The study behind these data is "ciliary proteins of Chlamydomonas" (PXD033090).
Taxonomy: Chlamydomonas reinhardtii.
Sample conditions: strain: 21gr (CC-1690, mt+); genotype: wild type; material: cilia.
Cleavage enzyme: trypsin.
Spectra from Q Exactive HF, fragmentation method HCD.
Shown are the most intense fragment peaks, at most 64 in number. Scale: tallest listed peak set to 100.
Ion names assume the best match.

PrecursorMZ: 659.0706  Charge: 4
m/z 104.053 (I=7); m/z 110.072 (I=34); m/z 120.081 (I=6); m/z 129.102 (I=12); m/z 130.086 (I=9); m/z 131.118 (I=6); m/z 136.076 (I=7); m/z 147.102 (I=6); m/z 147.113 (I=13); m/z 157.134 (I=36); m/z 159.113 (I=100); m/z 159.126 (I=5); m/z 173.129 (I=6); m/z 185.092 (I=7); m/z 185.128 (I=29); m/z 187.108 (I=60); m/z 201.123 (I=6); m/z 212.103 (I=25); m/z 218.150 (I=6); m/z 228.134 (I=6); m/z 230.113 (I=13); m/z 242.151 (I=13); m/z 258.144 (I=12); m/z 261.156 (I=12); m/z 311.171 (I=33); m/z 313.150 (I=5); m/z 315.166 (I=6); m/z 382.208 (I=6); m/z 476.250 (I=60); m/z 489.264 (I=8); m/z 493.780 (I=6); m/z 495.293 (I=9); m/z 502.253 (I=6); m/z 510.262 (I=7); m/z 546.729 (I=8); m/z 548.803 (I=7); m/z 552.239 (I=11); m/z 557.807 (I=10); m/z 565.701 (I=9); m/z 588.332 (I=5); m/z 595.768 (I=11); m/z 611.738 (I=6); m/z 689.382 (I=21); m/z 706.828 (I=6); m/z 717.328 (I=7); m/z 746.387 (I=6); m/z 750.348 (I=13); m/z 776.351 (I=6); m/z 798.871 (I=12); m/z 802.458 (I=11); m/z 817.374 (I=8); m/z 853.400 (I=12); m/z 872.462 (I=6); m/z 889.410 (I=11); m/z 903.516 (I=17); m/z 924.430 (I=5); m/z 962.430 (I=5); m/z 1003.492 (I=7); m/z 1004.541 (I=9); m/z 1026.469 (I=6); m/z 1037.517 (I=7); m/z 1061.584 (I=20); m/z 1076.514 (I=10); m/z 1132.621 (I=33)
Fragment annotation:
147.113,y1+
261.156,y2+
889.410,y8+
1026.469,y9+
706.828,y13++
750.348,y14++
798.871,y15++
185.128,b2+
1037.517,b10+
129.102,y1-H2O+
130.086,y1-NH3+
510.262,b10-H2O++
157.134,a2+
110.072,imm H
136.076,imm Y
Peptide matches: {"LATSLHEGLDPSTVDAHAEAYGHNK": "good, 90%"}
Mods: none | Precursor error: +0.6 ppm | Explained intensity: 24% | Backbone bonds with an ion: 8 of 24 | Protein's organism: Chlamydomonas reinhardtii | Observed mass: 2632.253 Da | Stretches of unproven order: L1-A2, T3-D10, T13-A16, A18-H23